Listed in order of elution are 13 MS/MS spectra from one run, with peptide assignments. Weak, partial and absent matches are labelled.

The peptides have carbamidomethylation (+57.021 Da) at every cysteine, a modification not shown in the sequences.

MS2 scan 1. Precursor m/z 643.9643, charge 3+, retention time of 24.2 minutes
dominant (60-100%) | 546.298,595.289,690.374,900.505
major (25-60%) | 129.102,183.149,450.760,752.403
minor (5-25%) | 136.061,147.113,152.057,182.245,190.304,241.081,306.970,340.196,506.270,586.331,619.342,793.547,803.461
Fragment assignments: 147.113 y1 +K, 619.342 y5, 690.374 y6 +A, 803.461 y7 +L, 900.505 y8 +P, 450.760 y8^2, 129.102 y1-H2O, 506.270 y9-NH3^2, 241.081 b2-H3PO4
Rank 1: (+42.01)-S(+79.97)ESSSKSSQPLASKQEK (0.20); alternatively (+42.01)-SESSS(+79.97)KSSQPLASKQEK (0.20); alternatively (+42.01)-SESSSKS(+79.97)SQPLASKQEK (0.15); alternatively (+42.01)-SESS(+79.97)SKSSQPLASKQEK (0.15); alternatively other (0.30)
The site of the modification is ambiguous.

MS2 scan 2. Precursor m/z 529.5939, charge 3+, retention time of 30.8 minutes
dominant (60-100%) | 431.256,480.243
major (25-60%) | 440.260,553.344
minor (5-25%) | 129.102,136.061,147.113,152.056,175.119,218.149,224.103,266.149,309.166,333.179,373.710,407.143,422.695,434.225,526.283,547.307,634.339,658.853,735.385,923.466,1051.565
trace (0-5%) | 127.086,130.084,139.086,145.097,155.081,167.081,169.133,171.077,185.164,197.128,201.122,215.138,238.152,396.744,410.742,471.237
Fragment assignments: 147.113 y1 +K, 218.149 y2 +A, 333.179 y3 +D, 434.225 y4 +T, 547.307 y5 +I, 634.339 y6 +S, 735.385 y7 +T, 923.466 y9 +ST, 1051.565 y10 +K, 526.283 y10^2, 129.102 y1-H2O, 130.084 y1-NH3, 201.122 y2-NH3, 658.853 y13-H3PO4^2, 155.081 b2-H2O, 145.097 a2
Rank 1: ATS(+79.97)PVKSTTSITDAK (0.95)
Matched intensity: 26%
Species: Homo sapiens
Residues the ladder does not order: A1-V5, S7-T8

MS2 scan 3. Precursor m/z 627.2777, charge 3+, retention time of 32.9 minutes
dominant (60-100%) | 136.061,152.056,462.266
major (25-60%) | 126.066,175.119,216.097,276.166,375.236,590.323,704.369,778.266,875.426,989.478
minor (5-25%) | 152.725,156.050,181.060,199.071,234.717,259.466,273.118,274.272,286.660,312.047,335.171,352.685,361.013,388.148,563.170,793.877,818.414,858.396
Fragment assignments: 175.119 y1 +R, 276.166 y2 +T, 375.236 y3 +V, 462.266 y4 +S, 590.323 y5 +Q, 704.369 y6 +N, 352.685 y6^2, 818.414 y7 +N, 875.426 y8 +G, 989.478 y9 +N, 216.097 b2 +SQ, 273.118 b3 +G, 388.148 b4 +D, 778.266 b7 +M(+15.99)QD, 286.660 y5-H2O^2, 858.396 y8-NH3, 199.071 b2-NH3
Rank 1: SQGDM(+15.99)QDLNGNNQSVTR (0.99)
Matched intensity: 65%
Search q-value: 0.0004
Species: Homo sapiens
Residues the ladder does not order: S1-Q2, M5-D7

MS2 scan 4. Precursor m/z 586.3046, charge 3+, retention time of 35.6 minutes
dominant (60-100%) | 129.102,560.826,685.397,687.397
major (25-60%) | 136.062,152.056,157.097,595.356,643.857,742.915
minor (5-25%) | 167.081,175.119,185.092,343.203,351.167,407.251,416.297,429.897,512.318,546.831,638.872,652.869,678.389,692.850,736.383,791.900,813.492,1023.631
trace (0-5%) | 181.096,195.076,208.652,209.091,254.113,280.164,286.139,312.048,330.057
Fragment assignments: 175.119 y1 +R, 416.297 y3 +IK, 208.652 y3^2, 685.397 y6 +PGD, 343.203 y6^2, 813.492 y7 +K, 407.251 y7^2, 1023.631 y9 +PI, 512.318 y9^2, 736.383 y13^2, 157.097 b2 +GV, 286.139 b3 +E, 791.900 b15^2, 546.831 y10-H3PO4^2, 595.356 y11-H3PO4^2, 638.872 y12-H3PO4^2, 687.397 y13-H3PO4^2, 742.915 b15-H3PO4^2, 129.102 a2, 167.081 internal-PS-H2O, 185.092 internal-PS
Rank 1: GVEPSPS(+79.97)PIKPGDIKR (0.99)
Matched intensity: 69%
Species: Homo sapiens
Residues the ladder does not order: G1-V2, P4-S7, P8-I9, P11-D13, I14-K15

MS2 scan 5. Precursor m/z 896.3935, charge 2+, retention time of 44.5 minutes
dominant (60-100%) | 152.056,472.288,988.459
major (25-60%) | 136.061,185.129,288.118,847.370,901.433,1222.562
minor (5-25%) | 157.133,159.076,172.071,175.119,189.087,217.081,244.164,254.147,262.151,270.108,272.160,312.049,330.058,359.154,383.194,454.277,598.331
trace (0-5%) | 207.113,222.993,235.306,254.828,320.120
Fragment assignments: 175.119 y1 +R, 262.151 y2 +S, 472.288 y4 +PL, 185.129 b2 +IA, 272.160 b3 +S, 454.277 y4-H2O, 598.331 y6-H3PO4, 901.433 y9-H3PO4, 1222.562 y12-H3PO4, 254.147 b3-H2O, 383.194 b4-H2O, 157.133 a2, 244.164 a3, 159.076 internal-AS, 189.087 internal-SE-CO, 217.081 internal-SE, 270.108 internal-ASE-H2O, 288.118 internal-ASE, 359.154 internal-ASEA
Rank 1: IASEASFSSSEGS(+79.97)PLSR (0.95)
Matched intensity: 50%
Species: Homo sapiens
Residues the ladder does not order: I1-A2, E4-S13, P14-L15

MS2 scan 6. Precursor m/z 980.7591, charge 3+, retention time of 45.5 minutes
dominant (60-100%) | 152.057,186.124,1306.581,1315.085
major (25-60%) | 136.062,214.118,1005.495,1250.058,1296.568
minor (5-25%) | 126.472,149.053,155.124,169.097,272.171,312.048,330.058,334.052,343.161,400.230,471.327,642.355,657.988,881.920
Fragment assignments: 272.171 y2 +PR, 400.230 y3 +Q, 642.355 y5 +LE, 1005.495 y8 +FSE, 214.118 b2 +NV, 343.161 b3 +E, 881.920 y15-H3PO4^2, 1315.085 y23-H3PO4^2, 186.124 a2
Rank 1: NVESTNSNAYTQRSS(+79.97)TDFSELEQPR (0.30); alternatively NVESTNSNAYTQRS(+79.97)STDFSELEQPR (0.25); alternatively NVESTNSNAYT(+79.97)QRSSTDFSELEQPR (0.15); alternatively NVESTNSNAYTQRSST(+79.97)DFSELEQPR (0.10); alternatively other (0.20)
The site of the modification is ambiguous.
Species: Homo sapiens

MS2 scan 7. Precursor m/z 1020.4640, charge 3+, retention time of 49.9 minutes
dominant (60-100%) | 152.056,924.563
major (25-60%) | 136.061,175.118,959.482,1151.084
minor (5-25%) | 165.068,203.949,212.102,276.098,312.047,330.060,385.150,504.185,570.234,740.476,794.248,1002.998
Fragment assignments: 175.118 y1 +R, 740.476 y7, 924.563 y9 +PS, 959.482 y19^2, 1002.998 y20^2 +S, 276.098 b2 +M(+15.99)Q, 504.185 b4 +NN, 212.102 b2-CH4SO
Rank 1: M(+15.99)QNNSS(+79.97)PSISPNTSFTSDGSPSPLGGIKR (0.65); alternatively M(+15.99)QNNSSPS(+79.97)ISPNTSFTSDGSPSPLGGIKR (0.10); alternatively M(+15.99)QNNS(+79.97)SPSISPNTSFTSDGSPSPLGGIKR (0.10); alternatively other (0.15)
The site of the modification is ambiguous.
Species: Homo sapiens

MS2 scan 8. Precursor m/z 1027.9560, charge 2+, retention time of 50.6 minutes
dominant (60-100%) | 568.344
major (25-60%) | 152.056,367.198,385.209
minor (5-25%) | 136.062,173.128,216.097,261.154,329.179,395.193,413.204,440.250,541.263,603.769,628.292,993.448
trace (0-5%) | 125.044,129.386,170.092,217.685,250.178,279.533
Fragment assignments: 261.154 y2 +NK, 568.344 y5 +PPL, 993.448 y9, 413.204 b4, 541.263 b5 +Q, 628.292 b6 +S, 395.193 b4-H2O, 385.209 a4, 216.097 internal-QS
Rank 1: (-17.03)-QTSIQSPSSYGNSS(+79.97)PPLNK (0.70); alternatively (-17.03)-QTSIQSPSSYGNS(+79.97)SPPLNK (0.15); alternatively other (0.15)
The site of the modification is ambiguous.

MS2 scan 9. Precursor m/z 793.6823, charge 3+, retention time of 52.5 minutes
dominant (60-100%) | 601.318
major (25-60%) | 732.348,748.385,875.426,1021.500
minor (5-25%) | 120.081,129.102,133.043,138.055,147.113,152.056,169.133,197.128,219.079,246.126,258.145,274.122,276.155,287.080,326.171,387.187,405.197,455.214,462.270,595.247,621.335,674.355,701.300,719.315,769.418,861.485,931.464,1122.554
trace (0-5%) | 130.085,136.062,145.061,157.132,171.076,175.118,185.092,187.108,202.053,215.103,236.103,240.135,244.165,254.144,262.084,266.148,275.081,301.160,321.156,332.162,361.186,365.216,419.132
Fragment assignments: 147.113 y1 +K, 276.155 y2 +E, 405.197 y3 +E, 601.318 y5 +PV, 301.160 y5^2, 748.385 y6 +F, 1021.500 y8 +CL, 1122.554 y9 +T, 145.061 b2 +GS, 419.132 b4 +CN, 129.102 y1-H2O, 130.085 y1-NH3, 258.145 y2-H2O, 387.187 y3-H2O, 875.426 y15-H3PO4^2, 287.080 b3-H2O, 169.133 internal-PV-CO, 187.108 internal-VD-CO, 197.128 internal-PV, 215.103 internal-VD, 246.126 internal-CL-CO, 262.084 internal-TC, 274.122 internal-CL, 275.081 internal-CN, 326.171 internal-PVE, 455.214 internal-PVEE, 120.081 imm(F), 133.043 imm(C(cam))
Rank 1: GSCNLSRVDS(+79.97)TTCLFPVEEK (0.50); alternatively GSCNLS(+79.97)RVDSTTCLFPVEEK (0.35); alternatively GSCNLSRVDST(+79.97)TCLFPVEEK (0.10)
The site of the modification is ambiguous.
Species: Homo sapiens

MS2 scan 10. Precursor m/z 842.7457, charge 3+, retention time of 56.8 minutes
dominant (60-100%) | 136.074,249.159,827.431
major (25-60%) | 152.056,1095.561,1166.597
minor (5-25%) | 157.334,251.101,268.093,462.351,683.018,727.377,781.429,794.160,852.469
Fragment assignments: 781.429 y7, 852.469 y8 +A, 1095.561 y10 +NE, 1166.597 y11 +A, 727.377 y14^2 +STV, 827.431 y16^2 +SL, 249.159 a2, 136.074 imm(Y)
Rank 1: IYS(+79.97)QSTLSLSTVANEAHNNLGVK (0.35); alternatively IY(+79.97)SQSTLSLSTVANEAHNNLGVK (0.25); alternatively IYSQS(+79.97)TLSLSTVANEAHNNLGVK (0.20); alternatively IYSQST(+79.97)LSLSTVANEAHNNLGVK (0.05); alternatively other (0.15)
The site of the modification is ambiguous.
Species: Homo sapiens

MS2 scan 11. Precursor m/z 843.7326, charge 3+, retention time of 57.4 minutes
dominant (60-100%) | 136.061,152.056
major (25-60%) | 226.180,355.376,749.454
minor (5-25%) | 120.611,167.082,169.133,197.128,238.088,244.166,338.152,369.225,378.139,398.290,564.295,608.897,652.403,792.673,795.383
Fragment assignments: 244.166 y2 +PK, 652.403 y6, 749.454 y7 +P, 378.139 b3 +LS(+79.97)P, 564.295 b5-H3PO4, 795.383 b8-H3PO4
Rank 1: LS(+79.97)PFHGSSPPQSTPLS(+79.97)PPPLTPK (0.40); alternatively LSPFHGSS(+79.97)PPQSTPLS(+79.97)PPPLTPK (0.15); alternatively LS(+79.97)PFHGSSPPQST(+79.97)PLSPPPLTPK (0.10); alternatively LSPFHGSSPPQST(+79.97)PLS(+79.97)PPPLTPK (0.05); alternatively other (0.30)
The site of the modification is ambiguous.

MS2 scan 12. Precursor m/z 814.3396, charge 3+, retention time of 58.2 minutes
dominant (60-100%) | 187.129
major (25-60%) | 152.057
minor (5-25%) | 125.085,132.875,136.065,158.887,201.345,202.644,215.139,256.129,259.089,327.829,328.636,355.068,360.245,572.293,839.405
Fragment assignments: 215.139 b2 +TL, 572.293 b5 +EEV, 256.129 y3-H3PO4, 839.405 y9-H3PO4
Rank 1: TLEEVVMAEEEDEGTDRPGS(+79.97)PA (0.60); alternatively other (0.40)

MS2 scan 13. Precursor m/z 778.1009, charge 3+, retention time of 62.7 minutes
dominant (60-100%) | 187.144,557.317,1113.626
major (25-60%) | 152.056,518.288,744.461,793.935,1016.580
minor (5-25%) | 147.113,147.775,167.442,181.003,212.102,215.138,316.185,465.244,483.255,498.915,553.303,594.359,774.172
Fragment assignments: 147.113 y1 +K, 518.288 y5, 744.461 y7 +LI, 1016.580 y11, 1113.626 y12 +P, 557.317 y12^2, 215.138 b2 +TI, 316.185 b3 +T, 187.144 a2, 212.102 internal-PGG, 483.255 internal-PGGSAL
Rank 1: TITLVKS(+79.97)PISVPGGSALISNLGK (0.75); alternatively TITLVKSPIS(+79.97)VPGGSALISNLGK (0.10)
The site of the modification is ambiguous.
Species: Homo sapiens

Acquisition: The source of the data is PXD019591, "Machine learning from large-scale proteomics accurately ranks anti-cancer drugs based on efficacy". The sample analysed here came from Homo sapiens. Sample conditions: material: cancer cell line. For digestion, trypsin was used. The instrument was Q Exactive Plus.